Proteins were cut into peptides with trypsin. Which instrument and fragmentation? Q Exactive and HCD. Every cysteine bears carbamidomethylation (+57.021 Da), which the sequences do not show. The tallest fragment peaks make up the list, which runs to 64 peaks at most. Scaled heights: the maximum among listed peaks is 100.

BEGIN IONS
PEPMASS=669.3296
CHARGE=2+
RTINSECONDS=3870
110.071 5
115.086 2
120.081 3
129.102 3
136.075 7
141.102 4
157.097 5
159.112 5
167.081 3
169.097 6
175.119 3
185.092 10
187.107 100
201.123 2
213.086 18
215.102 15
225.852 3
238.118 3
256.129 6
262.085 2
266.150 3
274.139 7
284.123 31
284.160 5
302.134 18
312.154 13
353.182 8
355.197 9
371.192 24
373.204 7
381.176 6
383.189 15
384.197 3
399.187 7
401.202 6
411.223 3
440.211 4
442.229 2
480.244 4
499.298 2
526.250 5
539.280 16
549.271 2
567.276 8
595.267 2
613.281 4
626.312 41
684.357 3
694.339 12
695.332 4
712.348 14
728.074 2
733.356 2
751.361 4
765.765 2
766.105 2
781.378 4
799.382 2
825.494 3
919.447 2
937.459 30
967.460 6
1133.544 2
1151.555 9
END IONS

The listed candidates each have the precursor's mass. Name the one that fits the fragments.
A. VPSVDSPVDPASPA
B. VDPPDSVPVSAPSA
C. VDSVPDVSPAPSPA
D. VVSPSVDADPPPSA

Answer: C
Matched ions (b and y): 5 for A, 3 for B, 14 for C and 4 for D.

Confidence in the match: confident
Labelled peaks: 187.107 = y2; 274.139 = y3; 371.192 = y4; 442.229 = y5; 539.280 = y6; 626.312 = y7; 937.459 = y10; 215.102 = b2; 302.134 = b3; 401.202 = b4; 613.281 = b6; 712.348 = b7; 799.382 = b8; 1151.555 = b12; 169.097 = y2-H2O; 256.129 = y3-H2O; 353.182 = y4-H2O; 919.447 = y10-H2O; 284.123 = b3-H2O; 383.189 = b4-H2O; 480.244 = b5-H2O; 595.267 = b6-H2O; 694.339 = b7-H2O; 1133.544 = b12-H2O; 373.204 = a4; 684.357 = a7; 157.097 = internal-SP-CO; 167.081 = internal-SP-H2O; 185.092 = internal-SP; 213.086 = internal-PD; 266.150 = internal-PAP; 284.160 = internal-SVP; 312.154 = internal-VPD; 355.197 = internal-VSPA; 399.187 = internal-DSVP; 411.223 = internal-VPDV; 567.276 = internal-PDVSPA